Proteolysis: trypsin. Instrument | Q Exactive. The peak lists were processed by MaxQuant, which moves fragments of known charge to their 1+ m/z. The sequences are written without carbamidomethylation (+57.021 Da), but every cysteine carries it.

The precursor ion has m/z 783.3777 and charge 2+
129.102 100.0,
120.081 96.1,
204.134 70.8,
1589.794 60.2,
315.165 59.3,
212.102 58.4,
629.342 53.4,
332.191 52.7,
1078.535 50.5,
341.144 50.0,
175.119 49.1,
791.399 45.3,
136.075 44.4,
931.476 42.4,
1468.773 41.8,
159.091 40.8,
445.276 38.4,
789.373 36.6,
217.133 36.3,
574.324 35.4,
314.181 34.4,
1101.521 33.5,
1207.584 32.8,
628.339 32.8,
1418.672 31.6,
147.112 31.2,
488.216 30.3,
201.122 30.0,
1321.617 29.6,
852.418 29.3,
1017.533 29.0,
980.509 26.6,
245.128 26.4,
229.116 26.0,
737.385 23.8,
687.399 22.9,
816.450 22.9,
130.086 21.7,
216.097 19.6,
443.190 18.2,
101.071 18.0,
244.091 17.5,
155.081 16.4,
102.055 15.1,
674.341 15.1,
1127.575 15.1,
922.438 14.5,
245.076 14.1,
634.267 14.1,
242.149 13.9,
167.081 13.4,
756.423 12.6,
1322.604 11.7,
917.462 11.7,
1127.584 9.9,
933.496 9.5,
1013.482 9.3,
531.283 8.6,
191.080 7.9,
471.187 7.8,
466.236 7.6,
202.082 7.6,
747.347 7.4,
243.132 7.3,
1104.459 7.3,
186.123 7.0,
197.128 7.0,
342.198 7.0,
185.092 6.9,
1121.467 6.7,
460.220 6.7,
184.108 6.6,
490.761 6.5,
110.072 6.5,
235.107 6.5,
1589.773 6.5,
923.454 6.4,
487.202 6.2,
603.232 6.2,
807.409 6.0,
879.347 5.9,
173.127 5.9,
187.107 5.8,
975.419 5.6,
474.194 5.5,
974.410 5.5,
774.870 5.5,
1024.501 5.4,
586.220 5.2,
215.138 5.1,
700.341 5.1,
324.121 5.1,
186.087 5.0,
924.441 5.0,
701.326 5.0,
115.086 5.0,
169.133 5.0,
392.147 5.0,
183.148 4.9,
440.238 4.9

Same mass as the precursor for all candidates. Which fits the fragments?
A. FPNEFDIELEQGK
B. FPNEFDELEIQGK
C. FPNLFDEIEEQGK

FPNEFDELEIQGK, listed as B.

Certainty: 0.99
Fragment ions: 147.112 y1 +K; 204.134 y2 +G; 332.191 y3 +Q; 445.276 y4 +I; 574.324 y5 +E; 687.399 y6 +L; 816.450 y7 +E; 931.476 y8 +D; 466.236 y8^2; 1078.535 y9 +F; 1207.584 y10 +E; 1321.617 y11 +N; 1418.672 y12 +P; 245.128 b2 +FP; 488.216 b4 +NE; 879.347 b7 +FDE; 1121.467 b9 +LE; 129.102 y1-H2O; 130.086 y1-NH3; 186.123 y2-H2O; 187.107 y2-NH3; 314.181 y3-H2O; 315.165 y3-NH3; 701.326 y12-NH3^2; 471.187 b4-NH3; 974.410 b8-H2O; 975.419 b8-NH3; 1104.459 b9-NH3; 217.133 a2; 460.220 a4; 774.870 precursor-NH3^2; 341.144 PNE internal; 392.147 EFD internal; 487.202 DELE internal; 101.071 immonium Q; 102.055 immonium E; 120.081 immonium F